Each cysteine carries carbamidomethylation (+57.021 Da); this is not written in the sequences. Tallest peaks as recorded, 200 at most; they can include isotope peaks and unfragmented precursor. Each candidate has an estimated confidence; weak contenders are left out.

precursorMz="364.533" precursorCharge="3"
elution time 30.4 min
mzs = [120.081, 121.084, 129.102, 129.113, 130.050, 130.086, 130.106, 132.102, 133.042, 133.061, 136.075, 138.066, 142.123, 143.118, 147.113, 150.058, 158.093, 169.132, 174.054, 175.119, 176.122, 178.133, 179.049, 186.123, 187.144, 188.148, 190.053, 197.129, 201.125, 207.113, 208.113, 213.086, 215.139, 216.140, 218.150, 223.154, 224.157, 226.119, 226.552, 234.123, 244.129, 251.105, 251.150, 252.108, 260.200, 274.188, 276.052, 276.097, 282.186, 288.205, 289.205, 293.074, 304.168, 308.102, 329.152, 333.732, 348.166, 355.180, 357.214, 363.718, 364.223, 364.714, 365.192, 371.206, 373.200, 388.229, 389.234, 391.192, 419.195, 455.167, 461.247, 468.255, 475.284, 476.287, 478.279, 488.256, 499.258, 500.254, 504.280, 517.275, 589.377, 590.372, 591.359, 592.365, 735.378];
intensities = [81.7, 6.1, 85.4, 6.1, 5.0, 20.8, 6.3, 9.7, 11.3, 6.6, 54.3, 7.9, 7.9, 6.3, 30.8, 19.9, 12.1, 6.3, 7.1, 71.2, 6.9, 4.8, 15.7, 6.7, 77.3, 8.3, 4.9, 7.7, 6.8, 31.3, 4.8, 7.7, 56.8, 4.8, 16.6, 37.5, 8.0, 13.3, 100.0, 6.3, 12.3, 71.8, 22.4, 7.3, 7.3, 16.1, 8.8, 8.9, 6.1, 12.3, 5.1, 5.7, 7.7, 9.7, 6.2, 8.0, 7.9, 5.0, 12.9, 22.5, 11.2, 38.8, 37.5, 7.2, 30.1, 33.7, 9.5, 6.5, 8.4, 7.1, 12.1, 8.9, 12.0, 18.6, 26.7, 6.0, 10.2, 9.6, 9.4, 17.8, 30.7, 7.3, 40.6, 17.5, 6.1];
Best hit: DKIFAENVR
Estimated probability: 99%
Molecular formula: C48H78N14O15
Theoretical neutral mass: 1090.5771 Da
Explained intensity: 22%
Bonds covered: 7 of 8
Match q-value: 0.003
Protein: ABC-type dipeptide transport system, periplasmic component (Ferpe_1837, H9UEE5)
Residues: 507-515
Organism: Fervidobacterium pennivorans
Neutral mass: 1090.577 Da
Specificity: one end was not made by the enzyme
Peak identities:
  120.081 F immonium
  121.084 F immonium 13C
  129.113 R immonium
  158.093 y1-NH3
  175.119 y1
  176.122 y1 13C
  226.119 b2-H2O
  244.129 b2
  274.188 y2
  357.214 b3
  371.206 y3-NH3
  388.229 y3
  389.234 y3 13C
  476.287 a4
  499.258 y4-H2O
  504.280 b4
  517.275 y4
  735.378 y6

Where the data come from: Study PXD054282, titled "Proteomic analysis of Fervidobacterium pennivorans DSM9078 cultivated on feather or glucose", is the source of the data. The sample analysed here came from Fervidobacterium pennivorans DSM 9078. Conditions of this sample: strain: DSM 9078; genome: CP003260. Enzymatic digestion was performed using trypsin. Source instrument: Orbitrap Exploris 480.